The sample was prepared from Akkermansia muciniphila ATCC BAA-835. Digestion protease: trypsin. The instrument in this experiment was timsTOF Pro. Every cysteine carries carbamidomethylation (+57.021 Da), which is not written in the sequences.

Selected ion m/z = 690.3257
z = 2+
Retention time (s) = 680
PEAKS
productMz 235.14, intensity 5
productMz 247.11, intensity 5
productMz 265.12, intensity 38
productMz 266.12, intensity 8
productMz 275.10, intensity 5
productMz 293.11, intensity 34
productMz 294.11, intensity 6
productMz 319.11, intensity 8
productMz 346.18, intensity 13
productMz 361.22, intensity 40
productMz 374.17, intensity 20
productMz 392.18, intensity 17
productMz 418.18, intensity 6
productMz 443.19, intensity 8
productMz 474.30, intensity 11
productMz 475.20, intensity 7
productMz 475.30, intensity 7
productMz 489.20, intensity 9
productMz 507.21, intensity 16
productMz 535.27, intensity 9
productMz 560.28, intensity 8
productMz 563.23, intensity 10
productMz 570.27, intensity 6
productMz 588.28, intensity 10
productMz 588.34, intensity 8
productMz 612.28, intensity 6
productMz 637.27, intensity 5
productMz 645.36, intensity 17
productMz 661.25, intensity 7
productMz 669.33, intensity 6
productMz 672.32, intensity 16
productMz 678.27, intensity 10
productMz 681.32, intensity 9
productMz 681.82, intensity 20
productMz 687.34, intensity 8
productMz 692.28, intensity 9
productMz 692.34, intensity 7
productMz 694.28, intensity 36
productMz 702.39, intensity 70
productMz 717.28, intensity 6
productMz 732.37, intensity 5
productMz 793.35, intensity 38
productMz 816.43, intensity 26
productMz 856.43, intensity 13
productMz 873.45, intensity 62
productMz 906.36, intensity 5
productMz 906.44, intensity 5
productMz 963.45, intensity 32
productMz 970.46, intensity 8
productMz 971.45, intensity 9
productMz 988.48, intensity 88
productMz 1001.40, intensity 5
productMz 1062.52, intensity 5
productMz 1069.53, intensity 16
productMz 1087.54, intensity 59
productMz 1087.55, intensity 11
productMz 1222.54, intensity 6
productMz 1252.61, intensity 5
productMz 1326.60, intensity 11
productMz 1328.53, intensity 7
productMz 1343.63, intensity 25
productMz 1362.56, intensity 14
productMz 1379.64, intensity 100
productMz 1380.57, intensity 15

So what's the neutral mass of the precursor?
Taking the proton mass 1.00728 off the m/z and then multiplying by 2 gives 1378.637 Da.

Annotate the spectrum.
1379.64 -> parent; 988.48 -> y10; 702.39 -> y7; 873.45 -> y9; 361.22 -> y3; 265.12 -> a2; 293.11 -> b2; 816.43 -> y8; 681.82 -> parent-NH3^2+; 374.17 -> b3-H2O; 645.36 -> y6; 392.18 -> b3; 1069.53 -> y11-H2O; 507.21 -> b4; 856.43 -> y9-NH3; 1087.55 -> y11; 474.30 -> y4; 678.27 -> b6; 489.20 -> b4-H2O; 971.45 -> y10-NH3; 681.32 -> parent-H2O^2+; 535.27 -> y11-H2O^2+; 588.34 -> y5; 970.46 -> y10-H2O; 661.25 -> b6-NH3; 717.28 -> b7-H2O; 275.10 -> b2-H2O; 906.36 -> b9

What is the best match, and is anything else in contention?
#1 EYVDGNGGNISVR	probable, 90%

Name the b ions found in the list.
b2, b3, b4, b6 and b9.